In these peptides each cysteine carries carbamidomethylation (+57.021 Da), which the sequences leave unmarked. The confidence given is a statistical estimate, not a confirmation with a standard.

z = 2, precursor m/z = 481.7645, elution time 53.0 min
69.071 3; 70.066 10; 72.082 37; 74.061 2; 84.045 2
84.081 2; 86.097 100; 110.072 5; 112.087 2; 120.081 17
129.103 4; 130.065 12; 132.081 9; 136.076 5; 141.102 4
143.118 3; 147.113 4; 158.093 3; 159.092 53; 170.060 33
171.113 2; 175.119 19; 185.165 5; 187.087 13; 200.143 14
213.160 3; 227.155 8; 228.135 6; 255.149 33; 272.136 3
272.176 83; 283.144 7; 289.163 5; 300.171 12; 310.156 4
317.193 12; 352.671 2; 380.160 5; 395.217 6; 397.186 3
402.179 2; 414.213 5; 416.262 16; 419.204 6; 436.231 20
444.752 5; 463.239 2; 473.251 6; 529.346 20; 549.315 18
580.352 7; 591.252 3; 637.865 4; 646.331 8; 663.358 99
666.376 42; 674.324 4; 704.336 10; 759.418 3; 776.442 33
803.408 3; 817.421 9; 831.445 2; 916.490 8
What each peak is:
m/z 175.119: y1
m/z 289.163: y2
m/z 436.231: y3
m/z 549.315: y4
m/z 663.358: y5
m/z 776.442: y6
m/z 300.171: b2
m/z 414.213: b3
m/z 158.093: y1-NH3
m/z 272.136: y2-NH3
m/z 419.204: y3-NH3
m/z 646.331: y5-NH3
m/z 759.418: y6-NH3
m/z 397.186: b3-NH3
m/z 272.176: a2
m/z 473.251: parent-NH3++
m/z 200.143: int(IN-CO)
m/z 228.135: int(IN)
m/z 86.097: imm. L/I
m/z 112.087: imm. R-NH3
m/z 120.081: imm. F
m/z 159.092: imm. W
Proposed peptide: WINIFNR (confident)
Theoretical neutral mass: 961.5134 Da
Precursor mass error: +1.1 ppm
Cleavages seen: 6 of 6
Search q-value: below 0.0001
Source protein: Hemin-degrading factor (GPY51_01925, A0A6L9JJ53)
Protein positions: 276-282
Protein's organism: Photorhabdus laumondii
Stretches of unproven order: none

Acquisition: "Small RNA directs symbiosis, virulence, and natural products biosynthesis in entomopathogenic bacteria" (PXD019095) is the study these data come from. The origin of the sample is Photorhabdus laumondii. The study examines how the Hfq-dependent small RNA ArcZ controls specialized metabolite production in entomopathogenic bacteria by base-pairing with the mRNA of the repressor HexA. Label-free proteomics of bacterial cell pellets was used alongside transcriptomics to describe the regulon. Cleavage enzyme: trypsin. The instrument used was Q Exactive.